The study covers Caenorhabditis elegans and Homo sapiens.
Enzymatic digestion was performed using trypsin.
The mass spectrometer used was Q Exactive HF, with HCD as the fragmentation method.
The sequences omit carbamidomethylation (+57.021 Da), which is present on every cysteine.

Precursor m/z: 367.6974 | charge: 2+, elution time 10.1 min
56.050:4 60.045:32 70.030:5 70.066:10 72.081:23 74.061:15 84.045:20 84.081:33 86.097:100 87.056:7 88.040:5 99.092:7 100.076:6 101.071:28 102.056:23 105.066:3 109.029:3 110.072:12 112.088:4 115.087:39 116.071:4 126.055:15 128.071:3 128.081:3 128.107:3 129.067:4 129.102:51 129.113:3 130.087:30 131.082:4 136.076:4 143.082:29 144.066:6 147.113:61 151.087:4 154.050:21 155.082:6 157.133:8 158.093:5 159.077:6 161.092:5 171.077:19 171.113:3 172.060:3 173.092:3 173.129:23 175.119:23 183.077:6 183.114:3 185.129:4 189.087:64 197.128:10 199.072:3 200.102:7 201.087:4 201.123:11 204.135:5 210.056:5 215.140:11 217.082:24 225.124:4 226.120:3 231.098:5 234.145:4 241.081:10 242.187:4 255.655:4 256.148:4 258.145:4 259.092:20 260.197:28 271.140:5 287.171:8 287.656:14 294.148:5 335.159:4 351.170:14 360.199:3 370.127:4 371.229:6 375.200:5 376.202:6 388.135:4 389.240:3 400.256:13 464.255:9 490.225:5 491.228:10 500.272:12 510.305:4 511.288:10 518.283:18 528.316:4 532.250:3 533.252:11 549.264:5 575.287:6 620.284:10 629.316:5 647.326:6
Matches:
* AAQLGM(ox)K, 0.98
Modified residues: oxidation on M6
Molecular formula: C30H55N9O10S
Calculated mass: 733.3793 Da
Share of listed intensity explained: 38%
Bond coverage: 5 of 6
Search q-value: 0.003
Source protein: Dihydrolipoyl dehydrogenase, mitochondrial (dld-1, O17953)
Position in protein: 48-54
Organism: Caenorhabditis elegans
Neutral mass: 733.380 Da
Interpreted peaks:
  86.097 imm(L/I)
  147.113 y1
  129.102 y1-H2O
  115.087 a2
  84.081 imm(K-NH3)
  130.087 y1-NH3
  143.082 b2
  101.071 imm(Q)
  84.045 imm(Q-NH3)
  351.170 y3
  400.256 y4-CH4SO
  464.255 y4
  287.171 y3-CH4SO
  575.287 y5-NH3
  271.140 b3
  294.148 y2
  528.316 y5-CH4SO